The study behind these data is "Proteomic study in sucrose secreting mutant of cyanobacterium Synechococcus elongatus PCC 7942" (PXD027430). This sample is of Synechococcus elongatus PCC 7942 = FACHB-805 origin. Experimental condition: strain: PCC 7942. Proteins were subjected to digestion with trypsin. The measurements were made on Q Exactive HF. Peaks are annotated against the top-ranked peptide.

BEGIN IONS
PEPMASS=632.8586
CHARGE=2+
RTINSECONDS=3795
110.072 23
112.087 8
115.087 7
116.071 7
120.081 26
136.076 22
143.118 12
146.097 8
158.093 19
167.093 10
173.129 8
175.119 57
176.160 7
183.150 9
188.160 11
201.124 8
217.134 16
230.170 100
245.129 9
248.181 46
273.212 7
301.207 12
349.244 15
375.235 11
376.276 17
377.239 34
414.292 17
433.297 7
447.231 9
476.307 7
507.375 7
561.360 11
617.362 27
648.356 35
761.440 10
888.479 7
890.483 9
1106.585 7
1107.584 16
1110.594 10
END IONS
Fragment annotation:
- 175.119: y1 +R
- 375.235: y3 +SL
- 617.362: y5 +LE
- 888.479: y8 +VGD
- 377.239: b1 +(tmt)-F
- 476.307: b2 +V
- 648.356: b4 +GD
- 761.440: b5 +L
- 890.483: b6 +E
- 158.093: y1-NH3
- 349.244: a1
- 112.087: imm(R-NH3)
- 120.081: imm(F)
- 230.170: whole tag
Putative peptide: (tmt)-FVGDLESLR
Probability correct: 0.99
Mods: a TMT 6/10/11-plex tag on the N-terminus
Chemical formula: C54[13C]4H94N13[15N]O17
Theoretical neutral mass: 1263.7026 Da
Matched intensity: 53%
Protein match: VanY D-Ala-D-Ala carboxypeptidase. Metallo peptidase. MEROPS family M15B (Synpcc7942_1672, Q31ML7)
Protein positions: 221-229
Precursor neutral mass: 1263.703 Da
Order not fixed by the main ion series: G3-D4, S7-L8